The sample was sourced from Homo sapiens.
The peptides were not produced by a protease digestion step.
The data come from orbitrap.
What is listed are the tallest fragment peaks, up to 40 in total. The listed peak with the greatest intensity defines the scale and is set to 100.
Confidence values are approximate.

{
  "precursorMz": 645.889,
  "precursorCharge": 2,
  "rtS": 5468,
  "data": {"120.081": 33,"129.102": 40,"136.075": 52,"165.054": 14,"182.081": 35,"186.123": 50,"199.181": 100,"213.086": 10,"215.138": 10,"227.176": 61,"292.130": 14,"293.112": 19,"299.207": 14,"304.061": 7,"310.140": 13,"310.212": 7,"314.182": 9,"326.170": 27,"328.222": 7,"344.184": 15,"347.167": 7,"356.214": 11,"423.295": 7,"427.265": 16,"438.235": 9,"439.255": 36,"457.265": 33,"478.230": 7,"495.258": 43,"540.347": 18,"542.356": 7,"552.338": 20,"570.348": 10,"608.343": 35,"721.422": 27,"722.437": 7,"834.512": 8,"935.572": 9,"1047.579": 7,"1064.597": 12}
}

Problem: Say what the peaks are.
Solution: 182.081 = y1 +Y, 310.140 = y2 +Q, 438.235 = y3 +K, 495.258 = y4 +G, 608.343 = y5 +L, 721.422 = y6 +I, 834.512 = y7 +I, 1064.597 = y9 +ET, 227.176 = b2 +LL, 356.214 = b3 +E, 457.265 = b4 +T, 570.348 = b5 +I, 292.130 = y2-18, 293.112 = y2-17, 478.230 = y4-17, 1047.579 = y9-17, 439.255 = b4-18, 552.338 = b5-18, 199.181 = a2, 328.222 = a3, 542.356 = a5, 186.123 = internal-GK, 215.138 = internal-TI, 299.207 = internal-LGK, 314.182 = internal-GKQ, 326.170 = internal-LET-18, 344.184 = internal-LET, 427.265 = internal-LGKQ, 136.075 = Y immonium

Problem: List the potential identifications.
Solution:
#1 LLETIILGKQY (prob. 0.99)

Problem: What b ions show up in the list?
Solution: b2, b3, b4 and b5.

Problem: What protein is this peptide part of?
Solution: Nucleotide sugar transporter SLC35D2 (SLC35D2, Q76EJ3), residues 133 to 143.

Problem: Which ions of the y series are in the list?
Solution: y1, y2, y3, y4, y5, y6, y7 and y9.

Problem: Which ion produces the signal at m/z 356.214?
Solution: Ion: b3. m/z: 356.214. Corresponds to the first 3 residues (LLE), charge 1+.